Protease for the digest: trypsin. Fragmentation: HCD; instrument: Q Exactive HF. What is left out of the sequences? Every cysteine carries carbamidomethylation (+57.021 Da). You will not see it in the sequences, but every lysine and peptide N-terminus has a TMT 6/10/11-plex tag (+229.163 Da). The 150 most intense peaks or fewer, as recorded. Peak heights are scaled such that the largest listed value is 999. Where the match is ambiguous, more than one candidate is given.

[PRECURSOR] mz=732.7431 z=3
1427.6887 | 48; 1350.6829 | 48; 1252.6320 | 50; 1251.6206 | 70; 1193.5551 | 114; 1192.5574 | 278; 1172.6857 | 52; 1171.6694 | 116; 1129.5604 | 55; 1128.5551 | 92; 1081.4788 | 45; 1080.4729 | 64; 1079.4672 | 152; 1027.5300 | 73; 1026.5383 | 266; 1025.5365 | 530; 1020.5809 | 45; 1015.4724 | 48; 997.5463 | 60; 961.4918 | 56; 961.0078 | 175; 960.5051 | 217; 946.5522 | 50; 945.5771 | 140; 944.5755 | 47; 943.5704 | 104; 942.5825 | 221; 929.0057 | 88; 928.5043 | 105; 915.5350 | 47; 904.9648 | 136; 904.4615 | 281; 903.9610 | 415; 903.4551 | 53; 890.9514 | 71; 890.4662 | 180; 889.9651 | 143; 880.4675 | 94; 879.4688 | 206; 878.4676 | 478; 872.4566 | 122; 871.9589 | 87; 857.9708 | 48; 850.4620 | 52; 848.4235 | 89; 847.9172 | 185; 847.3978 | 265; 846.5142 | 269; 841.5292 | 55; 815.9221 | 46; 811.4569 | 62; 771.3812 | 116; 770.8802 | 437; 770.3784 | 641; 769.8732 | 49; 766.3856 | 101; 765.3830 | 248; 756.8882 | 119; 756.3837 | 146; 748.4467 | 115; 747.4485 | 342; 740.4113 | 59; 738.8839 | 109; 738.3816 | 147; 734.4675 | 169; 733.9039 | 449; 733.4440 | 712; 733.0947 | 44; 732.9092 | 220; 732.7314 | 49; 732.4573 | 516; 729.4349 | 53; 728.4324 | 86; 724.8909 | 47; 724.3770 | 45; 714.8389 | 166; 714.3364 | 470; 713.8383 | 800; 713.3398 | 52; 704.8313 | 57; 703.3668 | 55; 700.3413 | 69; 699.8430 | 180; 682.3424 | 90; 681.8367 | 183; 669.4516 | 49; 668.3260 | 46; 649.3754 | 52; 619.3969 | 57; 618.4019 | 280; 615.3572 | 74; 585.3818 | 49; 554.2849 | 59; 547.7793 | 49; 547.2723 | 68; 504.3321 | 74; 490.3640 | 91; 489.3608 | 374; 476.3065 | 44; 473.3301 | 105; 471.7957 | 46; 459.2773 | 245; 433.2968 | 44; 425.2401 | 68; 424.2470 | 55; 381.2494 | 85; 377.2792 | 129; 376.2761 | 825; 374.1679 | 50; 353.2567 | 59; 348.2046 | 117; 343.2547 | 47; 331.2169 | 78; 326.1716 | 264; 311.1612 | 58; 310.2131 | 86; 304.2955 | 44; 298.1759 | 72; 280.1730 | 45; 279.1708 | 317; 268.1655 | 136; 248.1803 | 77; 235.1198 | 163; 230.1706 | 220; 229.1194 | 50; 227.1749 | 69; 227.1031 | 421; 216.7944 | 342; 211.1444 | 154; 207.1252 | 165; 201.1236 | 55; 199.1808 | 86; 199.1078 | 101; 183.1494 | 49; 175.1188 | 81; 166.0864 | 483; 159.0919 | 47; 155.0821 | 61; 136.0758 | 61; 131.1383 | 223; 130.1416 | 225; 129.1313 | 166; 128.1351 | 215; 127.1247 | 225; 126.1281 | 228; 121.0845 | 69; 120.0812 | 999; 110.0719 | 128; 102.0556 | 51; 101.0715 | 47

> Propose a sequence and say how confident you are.
1. VFCELFPEVVEEIK 0.99

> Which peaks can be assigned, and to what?
| m/z | ion |
|---|---|
| 376.2761 | y1 |
| 489.3608 | y2 |
| 618.4019 | y3 |
| 747.4485 | y4 |
| 846.5142 | y5 |
| 945.5771 | y6 |
| 1171.6694 | y8 |
| 476.3065 | b2 |
| 765.3830 | b4 |
| 878.4676 | b5 |
| 1025.5365 | b6 |
| 1251.6206 | b8 |
| 1350.6829 | b9 |
| 729.4349 | y4-H2O |
| 326.1716 | int. PEV |
| 425.2401 | int. PEVV |
| 554.2849 | int. PEVVE |
| 102.0556 | immonium E |
| 120.0812 | immonium F |
| 230.1706 | intact tag |
| 126.1281 | tag reporter |
| 127.1247 | tag reporter |
| 128.1351 | tag reporter |
| 129.1313 | tag reporter |
| 130.1416 | tag reporter |
| 131.1383 | tag reporter |
| 121.0845 | immonium F M+1 |
| 377.2792 | y1 M+1 |
| 490.3640 | y2 M+1 |
| 748.4467 | y4 M+1 |
| 766.3856 | b4 M+1 |
| 879.4688 | b5 M+1 |
| 880.4675 | b5 M+2 |
| 1026.5383 | b6 M+1 |
| 1252.6320 | b8 M+1 |

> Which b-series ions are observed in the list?
b2, b4, b5, b6, b8 and b9.

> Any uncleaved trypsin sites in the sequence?
No, none.

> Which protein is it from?
Ubiquitin-conjugating enzyme E2 J2 (Ube2j2, A0A0G2K8C5), residues 167 to 180.

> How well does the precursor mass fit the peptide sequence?
Compared with the calculated m/z (732.7391), the error amounts to +5.5 ppm.